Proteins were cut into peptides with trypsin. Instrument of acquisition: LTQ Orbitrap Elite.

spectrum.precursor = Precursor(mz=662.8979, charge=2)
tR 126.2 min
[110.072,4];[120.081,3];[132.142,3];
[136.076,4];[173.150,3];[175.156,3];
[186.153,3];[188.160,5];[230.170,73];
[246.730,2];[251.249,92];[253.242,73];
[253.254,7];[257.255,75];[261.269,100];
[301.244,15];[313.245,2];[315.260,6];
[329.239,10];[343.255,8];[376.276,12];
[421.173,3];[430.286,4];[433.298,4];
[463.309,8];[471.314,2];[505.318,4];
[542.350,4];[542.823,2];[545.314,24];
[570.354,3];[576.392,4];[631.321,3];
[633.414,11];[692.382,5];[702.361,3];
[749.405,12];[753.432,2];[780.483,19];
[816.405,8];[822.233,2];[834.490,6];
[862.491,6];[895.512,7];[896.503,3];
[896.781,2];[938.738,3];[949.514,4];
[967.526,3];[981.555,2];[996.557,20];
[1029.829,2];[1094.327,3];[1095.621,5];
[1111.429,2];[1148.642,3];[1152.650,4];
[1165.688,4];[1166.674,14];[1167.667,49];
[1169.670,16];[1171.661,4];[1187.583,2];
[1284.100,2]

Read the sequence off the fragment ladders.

Converting the precursor at m/z 662.8979 (2+) to neutral mass gives 1323.781 Da.

y ladder (C-terminus first), start = water + proton (19.018):
y1 376.276: +357.258 = K(+229.16)
y2 463.309: +87.033 = S
y3 576.392: +113.083 = L/I
y4 633.414: +57.022 = G
y5 780.483: +147.069 = F
y6 895.512: +115.029 = D
y7 996.557: +101.045 = T
Between the last y ion and the whole peptide (MH+): 328.23 = V with the terminal +229.16

Beginning at a proton (1.007), read the b ions from the N-terminus:
b1 329.239: +328.232 = V with the terminal +229.16
b2 430.286: +101.047 = T
b3 545.314: +115.028 = D
b4 692.382: +147.068 = F
b5 749.405: +57.023 = G
b6 862.491: +113.086 = L/I
b7 949.514: +87.023 = S
Subtract the last b ion from the whole peptide (MH+, less water): 357.26 = K(+229.16)

The peptide comes out as [+229.1629]-VTDFGLSK[+229.1629], calculated mass 1323.780 Da. The ladders do not distinguish L from I.

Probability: 99%
Fragment annotation:
- imm F, 120.081
- tag ion, 230.170
- a1, 301.244
- b1, 329.239
- y1, 376.276
- TDFG internal, 421.173
- b2, 430.286
- y2, 463.309
- b3, 545.314
- y3, 576.392
- y4, 633.414
- b4, 692.382
- b5, 749.405
- y5, 780.483
- a6, 834.490
- b6, 862.491
- y6, 895.512
- b7, 949.514
- y7, 996.557